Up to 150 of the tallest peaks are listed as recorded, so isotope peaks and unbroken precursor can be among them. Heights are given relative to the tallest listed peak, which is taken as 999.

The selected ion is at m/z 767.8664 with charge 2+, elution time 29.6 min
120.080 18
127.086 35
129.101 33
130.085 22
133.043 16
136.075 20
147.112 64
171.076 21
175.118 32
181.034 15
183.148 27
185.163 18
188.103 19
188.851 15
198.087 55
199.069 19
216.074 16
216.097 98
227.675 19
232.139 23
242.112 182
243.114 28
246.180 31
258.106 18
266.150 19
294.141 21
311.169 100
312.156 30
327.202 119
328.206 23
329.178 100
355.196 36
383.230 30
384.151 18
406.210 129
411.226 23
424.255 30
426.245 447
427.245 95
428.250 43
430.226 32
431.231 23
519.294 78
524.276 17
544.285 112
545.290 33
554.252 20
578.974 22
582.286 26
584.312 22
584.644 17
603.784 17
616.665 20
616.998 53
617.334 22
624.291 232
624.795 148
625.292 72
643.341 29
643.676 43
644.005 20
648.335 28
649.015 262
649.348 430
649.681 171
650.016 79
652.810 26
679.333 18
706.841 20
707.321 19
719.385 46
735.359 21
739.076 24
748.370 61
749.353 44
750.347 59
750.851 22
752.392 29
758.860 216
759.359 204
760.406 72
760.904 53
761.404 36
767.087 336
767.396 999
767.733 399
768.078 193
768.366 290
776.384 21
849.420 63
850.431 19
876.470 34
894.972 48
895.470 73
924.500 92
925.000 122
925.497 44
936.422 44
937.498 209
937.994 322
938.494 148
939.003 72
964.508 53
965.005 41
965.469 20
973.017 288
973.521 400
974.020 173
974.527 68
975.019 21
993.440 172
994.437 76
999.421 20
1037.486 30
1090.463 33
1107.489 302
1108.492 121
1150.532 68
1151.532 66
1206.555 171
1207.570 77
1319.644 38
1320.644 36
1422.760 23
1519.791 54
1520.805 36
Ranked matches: {"QSIVNGC[Carbamidomethyl]QEIC[Carbamidomethyl]VK": "near certain, 99%"}
PTMs: carbamidomethylation on C7 and carbamidomethylation on C11
Formula: C62H107N19O22S2
Calculated mass: 1533.7279 Da
Error: -6.3 ppm
Explained intensity: 23%
Bonds covered: 10 of 12
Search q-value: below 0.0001
Species: Homo sapiens
Stretches of unproven order: Q1-S2, C7-Q8
Explained peaks: y9 at 1107.489 | parent-H2O 2+ at 758.860 | parent-H2O 2+ M+1 at 759.359 | y8 at 993.440 | y10 at 1206.555 | y3 at 406.210 | y9 M+1 at 1108.492 | internal IVN at 327.202 | b3 at 329.178 | b3-H2O at 311.169 | b2 at 216.097 | y4 at 519.294 | y8 M+1 at 994.437 | y1 at 147.112 | b2-H2O at 198.087 | y7 at 936.422 | y11 at 1319.644 | y11 M+1 at 1320.644 | y9-NH3 at 1090.463 | y1-H2O at 129.101 | y2 at 246.180 | b3-NH3 at 312.156 | y5 at 648.335 | b6-NH3 at 582.286 | internal IVN M+1 at 328.206 | b4-NH3 at 411.226 | y1-NH3 at 130.085 | y9 2+ at 554.252 | b9-NH3 at 999.421 | b2-NH3 at 199.069 | a2 at 188.103 | y10 2+ at 603.784 | b5-H2O at 524.276 | immonium C(cam) at 133.043

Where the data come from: Organism of origin: Homo sapiens. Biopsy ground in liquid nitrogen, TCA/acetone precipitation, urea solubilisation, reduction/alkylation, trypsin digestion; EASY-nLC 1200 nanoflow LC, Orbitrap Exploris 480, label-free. Sample conditions: material: colon biopsy tissue; clinical group: severe ulcerative colitis; treatment: none (no infliximab history). The proteins had been digested by trypsin. How were the spectra acquired? On Orbitrap Exploris 480, using HCD.